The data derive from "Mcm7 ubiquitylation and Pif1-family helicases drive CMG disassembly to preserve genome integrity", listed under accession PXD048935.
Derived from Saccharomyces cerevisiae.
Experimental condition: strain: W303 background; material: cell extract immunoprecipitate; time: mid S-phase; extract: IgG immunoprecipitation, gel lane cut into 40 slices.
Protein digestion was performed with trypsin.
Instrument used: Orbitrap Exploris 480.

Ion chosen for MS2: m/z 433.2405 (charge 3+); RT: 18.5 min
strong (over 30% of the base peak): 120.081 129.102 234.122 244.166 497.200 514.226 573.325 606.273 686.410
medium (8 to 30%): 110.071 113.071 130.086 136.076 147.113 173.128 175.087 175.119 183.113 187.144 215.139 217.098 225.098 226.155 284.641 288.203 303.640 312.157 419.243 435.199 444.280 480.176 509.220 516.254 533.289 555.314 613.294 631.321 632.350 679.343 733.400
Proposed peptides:
* QVSHITVNMIR [near certain, 99%]
PTMs: none | Elemental formula: C55H96N18O16S | Theoretical neutral mass: 1296.6972 Da | Mass error: +1.9 ppm | Matched intensity: 17% | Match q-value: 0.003 | Order taken from the database: Q1-I5
Peak identities:
imm(H): 110.07
y1: 175.12
y2: 288.20
y3: 419.24
b4-NH3: 435.20
y4-NH3: 516.25
y4: 533.29
y5: 632.35
y6: 733.40